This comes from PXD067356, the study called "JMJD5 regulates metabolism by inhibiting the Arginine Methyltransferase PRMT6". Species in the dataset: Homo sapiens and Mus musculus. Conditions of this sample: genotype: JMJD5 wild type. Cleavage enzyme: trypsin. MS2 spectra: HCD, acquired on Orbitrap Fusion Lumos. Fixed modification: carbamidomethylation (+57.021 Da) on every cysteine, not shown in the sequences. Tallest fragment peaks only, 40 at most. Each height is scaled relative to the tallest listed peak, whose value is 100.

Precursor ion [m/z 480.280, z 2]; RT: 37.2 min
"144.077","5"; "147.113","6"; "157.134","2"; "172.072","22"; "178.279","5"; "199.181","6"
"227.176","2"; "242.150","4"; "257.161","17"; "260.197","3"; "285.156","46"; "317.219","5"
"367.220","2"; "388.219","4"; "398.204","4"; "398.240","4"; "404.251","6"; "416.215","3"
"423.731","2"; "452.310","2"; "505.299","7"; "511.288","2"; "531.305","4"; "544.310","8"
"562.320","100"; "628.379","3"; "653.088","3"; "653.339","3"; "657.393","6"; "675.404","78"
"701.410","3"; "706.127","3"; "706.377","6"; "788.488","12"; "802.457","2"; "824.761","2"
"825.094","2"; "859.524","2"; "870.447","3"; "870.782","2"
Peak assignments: 147.113 y1 +K; 260.197 y2 +L; 317.219 y3 +G; 404.251 y4 +S; 505.299 y5 +T; 562.320 y6 +G; 675.404 y7 +L; 788.488 y8 +L; 859.524 y9 +A; 172.072 b2 +(+43.01)-GA; 285.156 b3 +L; 398.240 b4 +L; 544.310 y6-H2O; 657.393 y7-H2O; 144.077 a2; 257.161 a3; 199.181 int LL-CO; 227.176 int LL
Peptide: (+43.01)-GALLGTSGLK, probability 0.90
Formula: C41H74N12O14
Explained intensity: 83%
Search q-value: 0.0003
From protein: Death-associated protein kinase 3 (DAPK3, O43293)
Location: 401-410